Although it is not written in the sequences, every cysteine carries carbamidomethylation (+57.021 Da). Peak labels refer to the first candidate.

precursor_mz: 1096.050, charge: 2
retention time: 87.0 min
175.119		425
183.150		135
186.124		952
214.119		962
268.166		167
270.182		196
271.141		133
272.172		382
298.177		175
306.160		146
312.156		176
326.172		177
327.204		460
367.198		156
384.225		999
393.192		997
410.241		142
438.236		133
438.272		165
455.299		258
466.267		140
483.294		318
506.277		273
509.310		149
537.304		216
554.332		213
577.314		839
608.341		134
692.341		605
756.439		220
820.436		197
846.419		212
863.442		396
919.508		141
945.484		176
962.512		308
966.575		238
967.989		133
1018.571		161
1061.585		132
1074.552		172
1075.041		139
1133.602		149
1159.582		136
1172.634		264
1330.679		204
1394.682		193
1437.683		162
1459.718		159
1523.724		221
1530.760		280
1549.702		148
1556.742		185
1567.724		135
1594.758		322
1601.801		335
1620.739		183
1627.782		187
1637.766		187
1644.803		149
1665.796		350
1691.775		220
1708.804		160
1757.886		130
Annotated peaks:
175.12 → y_1 +R
306.16 → y_2 +M
393.19 → y_3 +S
506.28 → y_4 +I
577.31 → y_5 +A
692.34 → y_6 +D
863.44 → y_7 +K[Carbamyl]
962.51 → y_8 +V
1061.59 → y_9 +V
1637.77 → y_14
1708.80 → y_15 +A
214.12 → b_2 +NV
327.20 → b_3 +L
384.23 → b_4 +G
483.29 → b_5 +V
554.33 → b_6 +A
846.42 → y_7-NH3
945.48 → y_8-NH3
1159.58 → y_10-NH3
1620.74 → y_14-NH3
1691.78 → y_15-NH3
367.20 → b_4-NH3
466.27 → b_5-NH3
537.30 → b_6-NH3
186.12 → a_2
455.30 → a_5
270.18 → int VLG
Candidates, best first: {"NVLGVASENMDVVK[Carbamyl]DAISMR": "85%", "another sequence or form": "15%"}
Modified residues: carbamylation on K14
Theoretical neutral mass: 2190.0773 Da
Matched intensity: 59%
Observed mass: 2190.085 Da

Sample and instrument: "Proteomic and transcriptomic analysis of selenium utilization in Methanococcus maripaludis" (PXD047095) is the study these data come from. Origin (species): Methanococcus maripaludis. The sample: strain: JJ (DSM 2067); genome: CP026606; material: cells; medium: McSe medium. The sample was digested using trypsin. Recorded with HCD fragmentation (instrument: Q Exactive).